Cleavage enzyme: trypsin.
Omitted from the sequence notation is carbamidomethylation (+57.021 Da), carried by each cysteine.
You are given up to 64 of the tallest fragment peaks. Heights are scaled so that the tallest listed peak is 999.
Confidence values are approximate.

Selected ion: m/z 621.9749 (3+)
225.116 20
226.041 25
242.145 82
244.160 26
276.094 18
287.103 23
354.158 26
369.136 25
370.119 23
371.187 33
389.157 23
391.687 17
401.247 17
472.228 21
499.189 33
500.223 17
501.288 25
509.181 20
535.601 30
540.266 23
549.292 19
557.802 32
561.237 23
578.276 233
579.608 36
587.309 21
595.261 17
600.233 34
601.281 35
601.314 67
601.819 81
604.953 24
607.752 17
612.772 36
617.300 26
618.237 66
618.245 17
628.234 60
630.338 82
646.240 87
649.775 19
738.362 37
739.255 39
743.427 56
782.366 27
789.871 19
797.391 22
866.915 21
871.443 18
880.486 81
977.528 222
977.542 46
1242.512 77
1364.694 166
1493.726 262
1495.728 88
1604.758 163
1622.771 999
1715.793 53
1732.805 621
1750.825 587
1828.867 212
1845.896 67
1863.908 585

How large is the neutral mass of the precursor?
It is 1862.903 Da, since (m/z − 1.00728) × 3 gives that value.

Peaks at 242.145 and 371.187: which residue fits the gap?
The step is 129.042; glutamate (E) has residue mass 129.043 and matches it.

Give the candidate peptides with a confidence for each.
LQEEYSHPHLETVGPK
Estimated confidence: confident, 99%
Not ruled out: none close

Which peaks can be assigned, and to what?
- b2, 242.145
- y2, 244.160
- b3-NH3, 354.158
- b3, 371.187
- b4, 500.223
- internal EEYS, 509.181
- y10-NH3^2+, 549.292
- y10^2+, 557.802
- y11^2+, 601.314
- y11^2+ isotope, 601.819
- y6, 630.338
- y13-H2O^2+, 738.362
- y7, 743.427
- b13^2+, 782.366
- y15-H2O^2+, 866.915
- y8, 880.486
- y9, 977.542
- y12, 1364.694
- y13, 1493.726
- y14-H2O, 1604.758
- y14, 1622.771
- y15-H2O, 1732.805
- y15, 1750.825
- precursor, 1863.908

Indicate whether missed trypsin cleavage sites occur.
Zero missed sites.

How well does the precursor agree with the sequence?
Since the calculated m/z is 621.9794, the error works out to -7.2 ppm.

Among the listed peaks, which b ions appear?
b2, b3, b4 and b13.

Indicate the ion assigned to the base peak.
The ion at m/z 1622.771 is y14, corresponding to the last 14 residues (EEYSHPHLETVGPK), charge 1+.